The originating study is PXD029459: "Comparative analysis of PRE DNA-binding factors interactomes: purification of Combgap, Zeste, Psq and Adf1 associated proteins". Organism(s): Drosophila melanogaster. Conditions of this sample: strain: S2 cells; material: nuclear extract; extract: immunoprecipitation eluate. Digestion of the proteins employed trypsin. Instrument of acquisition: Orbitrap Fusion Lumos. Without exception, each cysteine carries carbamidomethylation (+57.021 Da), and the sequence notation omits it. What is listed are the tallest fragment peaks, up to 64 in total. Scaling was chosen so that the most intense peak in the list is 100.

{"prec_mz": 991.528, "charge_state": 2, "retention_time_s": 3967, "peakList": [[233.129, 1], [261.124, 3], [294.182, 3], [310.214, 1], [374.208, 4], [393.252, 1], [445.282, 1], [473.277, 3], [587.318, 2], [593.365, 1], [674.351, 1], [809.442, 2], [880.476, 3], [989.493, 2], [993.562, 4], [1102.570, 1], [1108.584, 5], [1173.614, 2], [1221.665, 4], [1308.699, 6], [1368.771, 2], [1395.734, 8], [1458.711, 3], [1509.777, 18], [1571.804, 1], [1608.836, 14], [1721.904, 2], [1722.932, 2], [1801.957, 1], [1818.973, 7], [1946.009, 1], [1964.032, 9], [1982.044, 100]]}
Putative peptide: YPIVNSSLDLASESLVFK
Match probability: 99%
Calculated monoisotopic mass: 1981.0408 Da; Bonds covered: 14 of 17; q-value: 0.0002; Protein match: Dihydrolipoamide acetyltransferase component of pyruvate dehydrogenase complex (Dbct, Q9VXY3); Organism: Drosophila melanogaster
Peak annotations:
a2: 233.129
b2: 261.124
y2: 294.182
internal PIV: 310.214
b3: 374.208
y3: 393.252
a4: 445.282
b4: 473.277
b5: 587.318
y5: 593.365
b6: 674.351
y7: 809.442
y8: 880.476
b9: 989.493
y9: 993.562
b10: 1102.570
y10: 1108.584
b11: 1173.614
y11: 1221.665
y12: 1308.699
y13: 1395.734
b14-H2O: 1458.711
y14: 1509.777
b15-H2O: 1571.804
y15: 1608.836
y16: 1721.904
y17-NH3: 1801.957
y17: 1818.973
prec: 1982.044